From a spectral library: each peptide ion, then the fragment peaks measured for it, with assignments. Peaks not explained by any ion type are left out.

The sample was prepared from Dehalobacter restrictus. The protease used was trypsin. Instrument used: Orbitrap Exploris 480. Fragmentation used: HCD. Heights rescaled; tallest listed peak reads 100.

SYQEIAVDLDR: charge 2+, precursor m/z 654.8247
m=136.076 h=40 imm Y
m=143.118 h=6 internal-AV-28
m=171.113 h=5 internal-AV
m=175.119 h=40 y1
m=223.108 h=88 a2
m=230.114 h=7 internal-QE-28
m=240.098 h=8 internal-QE-18
m=251.103 h=20 b2
m=258.109 h=28 internal-QE
m=273.120 h=4 y2-17
m=286.140 h=5 internal-AVD
m=290.146 h=5 y2
m=292.129 h=7 internal-YQ
m=371.192 h=6 internal-QEI
m=379.162 h=15 b3
m=386.204 h=4 y3-17
m=403.230 h=31 y3
m=508.204 h=18 b4
m=518.257 h=32 y4
m=520.772 h=23 y9-18(2+)
m=617.325 h=36 y5
m=688.362 h=100 y6
m=801.446 h=62 y7
m=912.479 h=7 y8-18
m=930.489 h=63 y8
m=1040.536 h=4 y9-18
m=1041.523 h=18 y9-17
m=1058.548 h=29 y9
Posterior probability: 99%

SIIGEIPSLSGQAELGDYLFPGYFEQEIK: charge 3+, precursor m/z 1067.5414
m=120.081 h=19 imm F
m=129.102 h=5 y1-18
m=136.076 h=34 imm Y
m=147.112 h=7 y1
m=155.082 h=5 internal-PG
m=171.113 h=6 internal-IG
m=173.128 h=11 a2
m=201.123 h=14 b2
m=283.145 h=7 internal-YF-28
m=286.140 h=7 internal-LGD
m=296.197 h=6 b3-18
m=300.155 h=17 internal-IGE
m=311.139 h=6 internal-YF
m=314.208 h=7 b3
m=318.145 h=5 internal-PGY
m=371.228 h=8 b4
m=413.240 h=7 internal-IIGE
m=472.277 h=10 a5
m=482.261 h=23 b5-18
m=500.271 h=34 b5
m=517.300 h=8 y4
m=555.777 h=29 y9(2+)
m=570.289 h=6 internal-PSLSGQ
m=585.363 h=8 a6
m=594.255 h=7 internal-PGYFE
m=595.345 h=10 b6-18
m=613.356 h=15 b6
m=629.310 h=8 y10(2+)
m=646.338 h=11 y5
m=722.314 h=6 internal-PGYFEQ
m=793.406 h=10 y6
m=956.468 h=7 y7
m=1013.493 h=14 y8
m=1093.523 h=5 y9-17
m=1110.546 h=100 y9
m=1257.615 h=39 y10
m=1382.715 h=5 b14
m=1705.812 h=5 y14
Posterior probability: 99%